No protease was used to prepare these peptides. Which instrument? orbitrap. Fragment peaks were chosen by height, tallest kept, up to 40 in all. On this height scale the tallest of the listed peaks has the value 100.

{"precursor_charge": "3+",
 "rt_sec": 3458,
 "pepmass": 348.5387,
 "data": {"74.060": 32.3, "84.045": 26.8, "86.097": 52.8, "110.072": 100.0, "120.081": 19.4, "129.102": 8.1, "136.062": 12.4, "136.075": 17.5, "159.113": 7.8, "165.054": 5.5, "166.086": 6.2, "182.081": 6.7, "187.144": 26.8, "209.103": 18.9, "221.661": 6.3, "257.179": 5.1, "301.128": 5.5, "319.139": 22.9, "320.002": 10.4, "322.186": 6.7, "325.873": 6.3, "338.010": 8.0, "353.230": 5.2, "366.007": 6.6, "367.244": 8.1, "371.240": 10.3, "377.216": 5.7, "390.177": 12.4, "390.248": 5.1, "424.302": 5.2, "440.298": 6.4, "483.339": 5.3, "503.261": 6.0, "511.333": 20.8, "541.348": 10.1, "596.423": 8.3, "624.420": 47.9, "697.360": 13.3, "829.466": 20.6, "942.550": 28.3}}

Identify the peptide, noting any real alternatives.
TLRVAIAHY
Confidence: 0.99

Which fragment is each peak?
y1 = 182.081, y2 = 319.139, y3 = 390.177, y4 = 503.261, y7 = 829.466, y8 = 942.550, b3 = 371.240, b5 = 541.348, y2-H2O = 301.128, b3-H2O = 353.230, a1 = 74.060, a2 = 187.144, AH internal = 209.103, IAH internal = 322.186, LRVA internal = 440.298, immonium L/I = 86.097, immonium H = 110.072, immonium Y = 136.075

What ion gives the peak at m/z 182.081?
It is y1 at m/z 182.081: the last residue (Y), charge 1+.

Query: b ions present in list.
b3 and b5.